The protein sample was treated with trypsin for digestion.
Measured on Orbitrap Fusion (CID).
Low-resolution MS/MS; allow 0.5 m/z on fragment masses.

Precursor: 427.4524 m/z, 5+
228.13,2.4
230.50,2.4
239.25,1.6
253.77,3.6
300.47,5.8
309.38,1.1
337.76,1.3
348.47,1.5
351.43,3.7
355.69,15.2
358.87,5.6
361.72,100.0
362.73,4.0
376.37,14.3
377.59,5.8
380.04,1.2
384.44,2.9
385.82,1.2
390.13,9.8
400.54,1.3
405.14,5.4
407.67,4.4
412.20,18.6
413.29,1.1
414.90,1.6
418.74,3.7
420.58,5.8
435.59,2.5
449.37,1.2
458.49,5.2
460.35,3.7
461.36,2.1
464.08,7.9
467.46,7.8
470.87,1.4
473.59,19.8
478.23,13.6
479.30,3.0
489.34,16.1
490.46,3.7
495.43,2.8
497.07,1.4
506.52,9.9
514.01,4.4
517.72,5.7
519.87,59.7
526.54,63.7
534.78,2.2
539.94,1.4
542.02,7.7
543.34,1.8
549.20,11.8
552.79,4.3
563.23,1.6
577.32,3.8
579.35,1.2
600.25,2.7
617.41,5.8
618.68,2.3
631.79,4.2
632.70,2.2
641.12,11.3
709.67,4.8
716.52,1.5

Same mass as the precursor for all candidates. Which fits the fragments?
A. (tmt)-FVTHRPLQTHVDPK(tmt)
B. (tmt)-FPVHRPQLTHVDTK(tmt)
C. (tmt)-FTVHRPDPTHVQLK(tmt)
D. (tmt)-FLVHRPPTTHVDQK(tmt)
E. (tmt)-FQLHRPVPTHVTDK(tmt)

The peptide is (tmt)-FTVHRPDPTHVQLK(tmt) (C).

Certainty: 0.99
Fragment ions:
mz,ion
361.72,b7+++
526.54,y7++
519.87,y11+++
473.59,b10+++
489.34,y2
376.37,y1
478.23,b2
549.20,b12+++
641.12,b9++
506.52,b11+++
617.41,y3
577.32,b3
490.46,y2 isotope
479.30,b2 isotope